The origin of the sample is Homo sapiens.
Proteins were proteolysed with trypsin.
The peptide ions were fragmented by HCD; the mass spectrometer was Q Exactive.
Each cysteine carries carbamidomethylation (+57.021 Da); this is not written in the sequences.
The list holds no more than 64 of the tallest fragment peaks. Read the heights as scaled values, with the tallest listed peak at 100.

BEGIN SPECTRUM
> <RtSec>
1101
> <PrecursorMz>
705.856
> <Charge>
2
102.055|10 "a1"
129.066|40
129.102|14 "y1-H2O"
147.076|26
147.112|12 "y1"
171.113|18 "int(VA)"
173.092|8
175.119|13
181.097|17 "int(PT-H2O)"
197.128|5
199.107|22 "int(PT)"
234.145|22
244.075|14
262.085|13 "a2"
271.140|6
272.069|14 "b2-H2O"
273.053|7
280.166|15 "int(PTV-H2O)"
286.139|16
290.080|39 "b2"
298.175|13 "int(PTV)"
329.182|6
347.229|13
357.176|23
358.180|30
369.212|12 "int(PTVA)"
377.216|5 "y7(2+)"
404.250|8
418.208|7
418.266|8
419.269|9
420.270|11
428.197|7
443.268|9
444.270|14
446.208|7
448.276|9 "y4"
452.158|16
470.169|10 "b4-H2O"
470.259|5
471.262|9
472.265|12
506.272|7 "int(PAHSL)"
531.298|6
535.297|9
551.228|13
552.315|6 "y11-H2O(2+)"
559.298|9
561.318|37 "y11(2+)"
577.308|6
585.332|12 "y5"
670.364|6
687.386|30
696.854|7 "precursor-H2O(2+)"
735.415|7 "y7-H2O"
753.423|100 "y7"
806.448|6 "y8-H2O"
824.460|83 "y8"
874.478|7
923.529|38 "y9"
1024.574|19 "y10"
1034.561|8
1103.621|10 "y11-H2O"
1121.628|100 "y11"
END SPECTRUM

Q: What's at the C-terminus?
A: K, lysine.

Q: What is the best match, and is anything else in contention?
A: ECPTVAPAHSLTK
Posterior probability: 0.99

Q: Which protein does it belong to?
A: LIM and calponin homology domains-containing protein 1 (LIMCH1, Q9UPQ0), residues 576 to 588.

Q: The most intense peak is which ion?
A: The ion y11 gives the peak at m/z 1121.628; it corresponds to the last 11 residues (PTVAPAHSLTK), charge 1+.